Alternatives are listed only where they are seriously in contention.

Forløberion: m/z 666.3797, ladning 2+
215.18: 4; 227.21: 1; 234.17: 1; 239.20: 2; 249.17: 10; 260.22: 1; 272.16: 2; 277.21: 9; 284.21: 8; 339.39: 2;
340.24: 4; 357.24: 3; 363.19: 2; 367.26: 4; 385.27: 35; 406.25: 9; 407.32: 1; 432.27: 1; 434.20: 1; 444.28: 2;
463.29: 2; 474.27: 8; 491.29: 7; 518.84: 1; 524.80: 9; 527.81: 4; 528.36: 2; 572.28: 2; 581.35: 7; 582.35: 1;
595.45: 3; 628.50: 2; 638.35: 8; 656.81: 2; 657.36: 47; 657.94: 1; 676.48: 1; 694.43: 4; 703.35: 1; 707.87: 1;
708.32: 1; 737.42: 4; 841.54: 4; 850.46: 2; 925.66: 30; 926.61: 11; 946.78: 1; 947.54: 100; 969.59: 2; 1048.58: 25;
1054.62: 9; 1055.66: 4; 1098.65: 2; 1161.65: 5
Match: GLLTPIVFGAESK
Est. probability: 99%
Also possible: -
Mods: none
Theoretical neutral mass: 1330.7497 Da
Matched intensity: 68%
Backbone bonds with an ion: 9 of 12
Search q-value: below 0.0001
Protein match: Acetyltransferase component of pyruvate dehydrogenase complex (AB1Y20_005809, A0AB34J0U7)
Residues: 357-369
Protein's organism: Prymnesium parvum
Observed mass: 1330.745 Da
Matched peaks: 947.54 = y9; 657.36 = prec-H2O++; 385.27 = b4; 1048.58 = y10; 524.80 = y10++; 638.35 = y6; 284.21 = b3; 491.29 = y5; 581.35 = y11++; 1161.65 = y11; 841.54 = b8; 694.43 = b7; 367.26 = b4-H2O; 737.42 = y7; 595.45 = b6; 357.24 = a4; 969.59 = b10; 1098.65 = b11; 363.19 = y3; 234.17 = y2; 676.48 = b7-H2O; 434.20 = y4

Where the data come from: The sample derives from Prymnesium parvum. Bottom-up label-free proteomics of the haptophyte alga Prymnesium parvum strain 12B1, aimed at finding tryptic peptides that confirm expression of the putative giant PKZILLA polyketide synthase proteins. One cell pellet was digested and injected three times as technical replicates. Sample details: strain: 12B1; material: lyophilized cell pellet; extract: tryptic peptides (urea/SDS lysate). Digestion was done with trypsin. The measurements used Orbitrap Fusion as the mass spectrometer and CID for fragmentation. Expect fragment mass errors of up to 0.5 m/z.